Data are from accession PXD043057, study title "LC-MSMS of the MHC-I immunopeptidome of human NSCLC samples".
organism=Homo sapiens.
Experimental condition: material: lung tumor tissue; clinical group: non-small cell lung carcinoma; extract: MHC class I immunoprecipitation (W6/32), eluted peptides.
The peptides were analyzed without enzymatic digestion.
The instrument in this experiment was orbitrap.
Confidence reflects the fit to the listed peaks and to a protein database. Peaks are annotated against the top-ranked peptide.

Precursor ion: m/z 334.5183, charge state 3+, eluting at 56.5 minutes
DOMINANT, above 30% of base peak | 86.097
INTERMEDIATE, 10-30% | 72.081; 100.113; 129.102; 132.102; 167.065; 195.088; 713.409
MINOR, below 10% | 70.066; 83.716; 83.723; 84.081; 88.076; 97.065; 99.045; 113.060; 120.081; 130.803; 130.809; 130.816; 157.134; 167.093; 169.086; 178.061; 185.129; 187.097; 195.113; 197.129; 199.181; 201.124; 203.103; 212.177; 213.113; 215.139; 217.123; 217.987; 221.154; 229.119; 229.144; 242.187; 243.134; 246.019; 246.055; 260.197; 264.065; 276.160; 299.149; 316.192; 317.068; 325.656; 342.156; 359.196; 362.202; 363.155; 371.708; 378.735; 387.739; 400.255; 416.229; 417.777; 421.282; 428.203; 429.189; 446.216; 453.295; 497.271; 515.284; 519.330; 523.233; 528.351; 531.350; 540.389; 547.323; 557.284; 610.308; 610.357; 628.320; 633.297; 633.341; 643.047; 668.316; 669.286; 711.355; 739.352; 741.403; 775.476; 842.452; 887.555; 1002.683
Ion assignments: [(132.102, "y1 +L"), (195.088, "b2 +GH"), (342.156, "b3 +F"), (429.189, "b4 +S"), (557.284, "b5 +K"), (628.320, "b6 +A"), (741.403, "b7 +L"), (243.134, "y2-18"), (610.308, "b6-18"), (362.202, "b7-18^2"), (167.093, "a2"), (713.409, "a7"), (157.134, "internal-AL-28"), (185.129, "internal-AL"), (400.255, "internal-SKAL"), (84.081, "immonium K-17"), (86.097, "immonium L/I"), (120.081, "immonium F")]
Interpretation: GHFSKALEL
Confidence: near certain, 99%
Molecular formula: C46H72N12O13
Monoisotopic mass: 1000.5342 Da
Matched intensity: 47%
Bond coverage: 7 of 8
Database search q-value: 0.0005
Protein: Intraflagellar transport protein 140 homolog (IFT140, Q96RY7)
Organism: Homo sapiens
Neutral mass: 1000.533 Da